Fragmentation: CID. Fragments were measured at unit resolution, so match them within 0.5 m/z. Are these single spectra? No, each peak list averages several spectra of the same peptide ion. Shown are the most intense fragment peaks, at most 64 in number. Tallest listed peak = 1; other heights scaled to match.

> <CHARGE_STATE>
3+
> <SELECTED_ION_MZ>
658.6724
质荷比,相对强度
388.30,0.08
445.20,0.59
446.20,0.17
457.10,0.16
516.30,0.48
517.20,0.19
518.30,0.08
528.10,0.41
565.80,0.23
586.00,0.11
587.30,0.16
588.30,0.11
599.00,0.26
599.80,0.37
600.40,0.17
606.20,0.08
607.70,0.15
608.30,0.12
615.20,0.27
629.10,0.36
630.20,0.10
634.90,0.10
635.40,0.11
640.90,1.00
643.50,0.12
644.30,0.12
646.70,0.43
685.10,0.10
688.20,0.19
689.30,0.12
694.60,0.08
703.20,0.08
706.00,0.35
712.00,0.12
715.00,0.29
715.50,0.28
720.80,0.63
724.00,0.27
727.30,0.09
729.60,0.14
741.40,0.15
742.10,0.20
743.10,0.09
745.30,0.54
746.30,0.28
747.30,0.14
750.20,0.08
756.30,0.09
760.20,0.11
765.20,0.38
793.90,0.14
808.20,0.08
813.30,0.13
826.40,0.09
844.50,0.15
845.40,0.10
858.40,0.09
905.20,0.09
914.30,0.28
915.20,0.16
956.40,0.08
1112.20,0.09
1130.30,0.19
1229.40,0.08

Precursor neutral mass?
The m/z less the proton mass (1.00728), all multiplied by 3, is 1972.995 Da.

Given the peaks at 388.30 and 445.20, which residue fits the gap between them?
Gap of 56.90 observed, consistent with residue mass 57.02 for glycine (G).

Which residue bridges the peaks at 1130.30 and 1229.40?
The spacing of 99.10 matches valine (V), whose residue mass is 99.07.

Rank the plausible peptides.
ETEDATIADLAVGTAAGQIK (high)

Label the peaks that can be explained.
y3 = 388.30 | y4 = 445.20 | y5 = 516.30 | y6 = 587.30 | y7 = 688.20 | y8 = 745.30 | y9 = 844.50 | y13 2+ = 607.70 | y15 2+ = 715.00 | y16 2+ = 750.20 | y17 2+ = 808.20 | b7 = 760.20 | b11 = 1130.30 | b11 2+ = 565.80 | b12 = 1229.40 | b12 2+ = 615.20 | b14 2+ = 694.60 | b16 2+ = 765.20 | b17 2+ = 793.90 | y8-H2O = 727.30 | y9-H2O = 826.40 | y15-H2O 2+ = 706.00 | b4-H2O = 457.10 | b5-H2O = 528.10 | b6-H2O = 629.10 | b8-H2O = 813.30 | b12-H2O 2+ = 606.20 | b13-H2O 2+ = 634.90 | b15-H2O 2+ = 720.80 | y4 isotope = 446.20 | y5 isotope = 517.20 | b6-H2O isotope = 630.20 | y8 isotope = 746.30

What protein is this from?
Enolase (eno, P0A6P9), residues 374 to 393.

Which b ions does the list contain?
b7, b11, b12, b14, b16 and b17.